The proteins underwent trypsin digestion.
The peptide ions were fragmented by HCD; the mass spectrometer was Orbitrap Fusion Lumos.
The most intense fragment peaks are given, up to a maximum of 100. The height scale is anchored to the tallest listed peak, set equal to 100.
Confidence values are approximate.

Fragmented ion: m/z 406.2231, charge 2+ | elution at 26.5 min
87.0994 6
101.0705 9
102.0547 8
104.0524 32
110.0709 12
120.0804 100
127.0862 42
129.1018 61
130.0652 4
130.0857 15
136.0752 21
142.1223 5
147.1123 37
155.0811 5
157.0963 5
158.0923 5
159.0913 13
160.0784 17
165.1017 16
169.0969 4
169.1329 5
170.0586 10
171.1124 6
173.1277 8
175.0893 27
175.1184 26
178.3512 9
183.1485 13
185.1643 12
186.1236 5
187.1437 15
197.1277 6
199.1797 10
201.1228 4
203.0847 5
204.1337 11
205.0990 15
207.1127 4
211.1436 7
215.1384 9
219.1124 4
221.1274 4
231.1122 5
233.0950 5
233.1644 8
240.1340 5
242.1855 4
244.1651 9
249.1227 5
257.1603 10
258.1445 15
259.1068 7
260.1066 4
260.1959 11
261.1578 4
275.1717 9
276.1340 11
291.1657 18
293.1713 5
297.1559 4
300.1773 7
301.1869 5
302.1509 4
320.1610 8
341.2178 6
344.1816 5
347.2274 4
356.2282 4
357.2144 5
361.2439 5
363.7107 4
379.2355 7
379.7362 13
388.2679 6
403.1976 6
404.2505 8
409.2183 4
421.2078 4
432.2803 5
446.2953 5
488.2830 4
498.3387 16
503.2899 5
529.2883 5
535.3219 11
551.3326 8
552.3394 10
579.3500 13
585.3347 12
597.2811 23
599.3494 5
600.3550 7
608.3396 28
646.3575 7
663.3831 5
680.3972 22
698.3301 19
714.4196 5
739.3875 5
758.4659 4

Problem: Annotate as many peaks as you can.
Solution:
mz,ion
147.1123,y1+
260.1959,y2+
361.2439,y3+
432.2803,y4+
579.3500,y5+
680.3972,y6+
233.0950,b2+
129.1018,y1-H2O+
130.0857,y1-NH3+
242.1855,y2-H2O+
205.0990,a2+
302.1509,int TFA-H2O
320.1610,int TFA
421.2078,int TFAT
104.0524,immonium M
120.0804,immonium F

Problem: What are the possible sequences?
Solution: MTFATIK
Match confidence: very strong, 99%

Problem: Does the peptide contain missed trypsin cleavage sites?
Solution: No missed cleavages.